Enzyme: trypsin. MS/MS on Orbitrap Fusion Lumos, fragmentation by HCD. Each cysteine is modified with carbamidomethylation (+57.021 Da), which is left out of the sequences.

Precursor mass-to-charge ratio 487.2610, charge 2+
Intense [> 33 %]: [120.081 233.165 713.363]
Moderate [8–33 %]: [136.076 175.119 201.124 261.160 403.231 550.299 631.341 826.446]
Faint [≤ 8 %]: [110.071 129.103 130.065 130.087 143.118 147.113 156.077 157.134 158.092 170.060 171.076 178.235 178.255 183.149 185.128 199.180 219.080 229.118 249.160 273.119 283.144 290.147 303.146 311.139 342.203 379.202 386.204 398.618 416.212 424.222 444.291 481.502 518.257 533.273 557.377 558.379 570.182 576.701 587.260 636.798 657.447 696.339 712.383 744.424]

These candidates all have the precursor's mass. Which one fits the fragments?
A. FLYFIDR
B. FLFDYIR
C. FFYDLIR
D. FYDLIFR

(A)
Tally of matched b and y ions: 8 for A, 4 for B, 2 for C and 3 for D.

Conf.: secure, 99%
Annotated peaks:
120.081 imm F
136.076 imm Y
158.092 y(1)-NH3+
175.119 y(1)+
201.124 internal-ID-CO
229.118 internal-ID
233.165 a(2)+
261.160 b(2)+
273.119 y(2)-NH3+
283.144 internal-YF-CO
290.147 y(2)+
311.139 internal-YF
386.204 y(3)-NH3+
403.231 y(3)+
424.222 b(3)+
533.273 y(4)-NH3+
550.299 y(4)+
696.339 y(5)-NH3+
713.363 y(5)+
826.446 y(6)+